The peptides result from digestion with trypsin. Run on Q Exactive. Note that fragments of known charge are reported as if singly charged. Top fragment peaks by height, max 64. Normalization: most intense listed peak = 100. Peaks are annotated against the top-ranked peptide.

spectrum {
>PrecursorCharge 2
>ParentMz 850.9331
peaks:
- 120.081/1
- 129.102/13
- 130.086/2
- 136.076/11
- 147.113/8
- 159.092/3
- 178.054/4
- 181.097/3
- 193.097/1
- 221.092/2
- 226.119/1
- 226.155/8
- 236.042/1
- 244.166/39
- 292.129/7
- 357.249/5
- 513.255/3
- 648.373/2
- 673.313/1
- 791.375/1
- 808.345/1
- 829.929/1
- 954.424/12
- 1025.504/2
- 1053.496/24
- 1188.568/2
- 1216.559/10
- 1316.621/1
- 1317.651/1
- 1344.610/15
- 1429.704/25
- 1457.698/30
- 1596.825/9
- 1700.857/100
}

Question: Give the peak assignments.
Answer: {"imm(F)": 120.08, "y1-H2O": 129.10, "y1-NH3": 130.09, "imm(Y)": 136.08, "y1": 147.11, "y2-H2O": 226.16, "y2": 244.17, "int(YQ)": 292.13, "y3": 357.25, "y5": 648.37, "b8": 954.42, "a9": 1025.50, "b9": 1053.50, "a10": 1188.57, "b10": 1216.56, "a11": 1316.62, "b11": 1344.61, "a12": 1429.70, "b12": 1457.70, "precursor": 1700.86}

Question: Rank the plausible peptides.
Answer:
1. VRNC(+57.02)GGFYVYQLPK (99%)

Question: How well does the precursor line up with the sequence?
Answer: +0.7 ppm, based on a calculated m/z of 850.9325.

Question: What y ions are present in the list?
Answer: y1, y2, y3 and y5.

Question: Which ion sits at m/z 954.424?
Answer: The ion b8 gives the peak at m/z 954.424; it corresponds to the first 8 residues (VRNCGGFY), charge 1+.

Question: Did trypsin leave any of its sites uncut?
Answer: No cut occurred after R2, so the count is 1.